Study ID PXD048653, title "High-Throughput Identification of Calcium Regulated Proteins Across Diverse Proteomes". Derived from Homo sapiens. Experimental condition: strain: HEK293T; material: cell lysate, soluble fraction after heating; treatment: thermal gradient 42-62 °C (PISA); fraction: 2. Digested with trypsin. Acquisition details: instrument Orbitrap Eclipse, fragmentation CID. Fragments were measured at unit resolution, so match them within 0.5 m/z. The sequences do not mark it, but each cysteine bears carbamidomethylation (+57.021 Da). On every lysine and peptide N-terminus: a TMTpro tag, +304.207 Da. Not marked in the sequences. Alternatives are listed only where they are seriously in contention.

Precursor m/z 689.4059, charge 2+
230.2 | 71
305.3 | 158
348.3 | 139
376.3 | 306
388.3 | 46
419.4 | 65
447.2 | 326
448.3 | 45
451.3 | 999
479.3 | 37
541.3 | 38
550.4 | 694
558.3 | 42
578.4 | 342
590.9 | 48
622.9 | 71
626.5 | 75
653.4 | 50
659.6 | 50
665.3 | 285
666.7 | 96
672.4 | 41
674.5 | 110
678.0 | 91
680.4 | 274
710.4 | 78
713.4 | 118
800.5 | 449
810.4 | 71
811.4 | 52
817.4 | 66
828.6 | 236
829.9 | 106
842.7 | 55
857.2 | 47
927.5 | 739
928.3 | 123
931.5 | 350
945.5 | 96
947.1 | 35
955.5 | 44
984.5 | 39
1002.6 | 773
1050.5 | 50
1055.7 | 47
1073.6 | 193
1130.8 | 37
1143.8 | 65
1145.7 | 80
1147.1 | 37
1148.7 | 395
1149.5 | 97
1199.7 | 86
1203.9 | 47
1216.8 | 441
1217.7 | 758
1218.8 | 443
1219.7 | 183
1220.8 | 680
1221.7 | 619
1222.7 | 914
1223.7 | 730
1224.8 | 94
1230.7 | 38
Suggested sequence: AAMSYVK
Reliability: confident, 99%
Modified residues: only the fixed ones | Molecular formula: C50[13C]14H106N10[15N]4O16S | Calculated mass: 1376.7983 Da | Error: -0.8 ppm | Matched intensity: 45% | Bond coverage: 6 of 6 | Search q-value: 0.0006 | Organism: Homo sapiens | Measured neutral mass: 1376.797 Da | Order not fixed by the main ion series: none
Peaks accounted for:
348.3: a1
376.3: b1
419.4: a2
447.2: b2
448.3: b2 isotope
451.3: y1
550.4: y2 or a3
578.4: b3
665.3: b4
680.4: precursor-H2O^2
713.4: y3
800.5: y4
810.4: b5-H2O
828.6: b5
927.5: b6
931.5: y5
984.5: y6-H2O
1002.6: y6